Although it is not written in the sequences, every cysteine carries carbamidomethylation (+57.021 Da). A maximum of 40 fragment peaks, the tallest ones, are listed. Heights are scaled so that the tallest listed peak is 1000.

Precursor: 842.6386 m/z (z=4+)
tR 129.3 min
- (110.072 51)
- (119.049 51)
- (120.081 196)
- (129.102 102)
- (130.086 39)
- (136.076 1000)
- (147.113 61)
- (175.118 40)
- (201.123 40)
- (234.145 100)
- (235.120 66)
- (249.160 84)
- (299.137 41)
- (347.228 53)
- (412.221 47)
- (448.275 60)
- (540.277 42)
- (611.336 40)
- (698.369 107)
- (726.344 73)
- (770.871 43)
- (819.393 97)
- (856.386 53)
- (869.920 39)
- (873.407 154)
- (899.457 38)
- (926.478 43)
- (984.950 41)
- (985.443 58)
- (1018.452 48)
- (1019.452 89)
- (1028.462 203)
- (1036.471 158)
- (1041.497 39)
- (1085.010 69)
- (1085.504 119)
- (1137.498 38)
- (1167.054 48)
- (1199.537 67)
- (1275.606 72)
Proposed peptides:
1) SPNIQGEFYYISDDTPHQSFDDISYTLSK (secure, 99%)
Mods: none; Elemental formula: C151H215N35O53; Calculated mass: 3366.5204 Da; Precursor mass error: +1.4 ppm; Share of listed intensity explained: 92%; Cleavages seen: 21 of 28; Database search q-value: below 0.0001; Protein: 3 beta-hydroxysteroid dehydrogenase/Delta 5-->4-isomerase type 2 (Hsd3b2, P26149); Position in protein: 246-274; Order not fixed by the main ion series: S1-N3, G6-E7, H17-Q18, S19-F20, D22-I23
Fragment annotation: 136.076 = Imm-Y, 1028.462 = y18++, 120.081 = Imm-F, 1036.471 = b9, 873.407 = b8, 1085.504 = y19++ M+1, 698.369 = y6, 129.102 = y1-H2O, 234.145 = y2, 819.393 = y14++, 1019.452 = b9-NH3, 726.344 = b7, 1275.606 = y11, 1085.010 = y19++, 1199.537 = b10, 235.120 = int(PH), 147.113 = y1, 448.275 = y4, 985.443 = y17++ M+1, 856.386 = b8-NH3, 347.228 = y3, 110.072 = Imm-H, 1018.452 = b9-H2O, 412.221 = b4, 770.871 = y13++, 926.478 = y8, 540.277 = b5, 299.137 = b3, 984.950 = y17++, 201.123 = int(IS), 611.336 = y5, 130.086 = y1-NH3, 869.920 = y15++, 1041.497 = y9

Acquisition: The biological material was derived from Mus musculus. Experimental condition: genotype: wild type; material: kidney; extract: integral membrane fraction (carbonate-extracted); time: adult. Proteolysis was carried out with trypsin.